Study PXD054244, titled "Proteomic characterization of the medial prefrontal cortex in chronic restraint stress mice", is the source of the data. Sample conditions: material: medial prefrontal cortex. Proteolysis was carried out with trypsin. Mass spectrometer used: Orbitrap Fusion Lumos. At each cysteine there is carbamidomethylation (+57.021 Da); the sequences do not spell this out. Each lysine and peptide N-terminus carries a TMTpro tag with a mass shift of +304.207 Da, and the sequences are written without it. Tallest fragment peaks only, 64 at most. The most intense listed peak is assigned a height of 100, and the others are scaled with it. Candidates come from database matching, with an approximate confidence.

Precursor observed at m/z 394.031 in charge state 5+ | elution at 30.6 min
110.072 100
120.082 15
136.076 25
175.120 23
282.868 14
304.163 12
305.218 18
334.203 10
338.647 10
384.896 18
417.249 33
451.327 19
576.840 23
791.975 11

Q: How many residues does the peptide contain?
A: A total of 10 residues.

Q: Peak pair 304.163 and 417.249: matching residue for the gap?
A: Gap 113.086: leucine or isoleucine (L/I), residue mass 113.084.

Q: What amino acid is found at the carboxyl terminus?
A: Arginine, R.

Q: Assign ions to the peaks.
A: y1 +R = 175.120, y2 +E = 304.163, y3 +L = 417.249, y5++ +HI = 334.203, b4++ = 576.840, b4+++ = 384.896, Imm-H = 110.072, Imm-F = 120.082, Imm-Y = 136.076, intact tag = 305.218

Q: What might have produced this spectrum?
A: KHYDFHILER
Certainty: near certain, 99%
Competing matches: none

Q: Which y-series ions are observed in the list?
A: y1, y2, y3 and y5.

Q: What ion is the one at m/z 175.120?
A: m/z 175.120 is due to y1, that is, the last residue (R), charge 1+.